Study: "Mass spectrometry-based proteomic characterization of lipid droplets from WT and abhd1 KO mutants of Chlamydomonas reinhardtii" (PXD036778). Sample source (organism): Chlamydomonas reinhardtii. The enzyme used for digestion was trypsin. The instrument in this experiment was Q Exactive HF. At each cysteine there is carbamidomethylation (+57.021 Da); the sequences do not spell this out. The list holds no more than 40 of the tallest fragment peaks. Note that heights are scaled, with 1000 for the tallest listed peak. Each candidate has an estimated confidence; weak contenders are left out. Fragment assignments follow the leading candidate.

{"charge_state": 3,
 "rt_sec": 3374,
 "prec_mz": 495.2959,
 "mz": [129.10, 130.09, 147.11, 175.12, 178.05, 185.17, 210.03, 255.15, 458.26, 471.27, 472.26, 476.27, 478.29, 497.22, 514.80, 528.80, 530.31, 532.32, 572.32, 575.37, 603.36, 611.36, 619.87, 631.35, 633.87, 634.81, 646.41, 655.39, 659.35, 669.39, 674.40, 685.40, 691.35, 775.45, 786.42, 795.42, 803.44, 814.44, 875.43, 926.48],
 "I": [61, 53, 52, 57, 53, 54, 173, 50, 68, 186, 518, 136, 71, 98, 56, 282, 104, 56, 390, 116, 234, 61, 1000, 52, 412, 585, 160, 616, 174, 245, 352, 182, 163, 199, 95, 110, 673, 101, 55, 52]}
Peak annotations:
y1+: 147.11
b4+: 530.31
b5+: 659.35
b7++: 472.26
b8++: 528.80
b10++: 633.87
b11++: 669.39
y1-H2O+: 129.10
y1-NH3+: 130.09
y11-H2O++: 655.39
b3-H2O++: 175.12
b7-NH3+: 926.48
Call: RLPYEQRIPLAK
Assignment confidence: 99%
Calculated monoisotopic mass: 1482.8671 Da
Precursor mass error: -0.8 ppm
Explained intensity: 32%
Backbone bonds with an ion: 6 of 11
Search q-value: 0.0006
From protein: Uridine 5'-monophosphate synthase (CHLRE_01g048950v5, A0A2K3E7W9)
Protein positions: 256-267
Species: Chlamydomonas reinhardtii
Residues the ladder does not order: R1-Y4, Q6-R7, P9-L10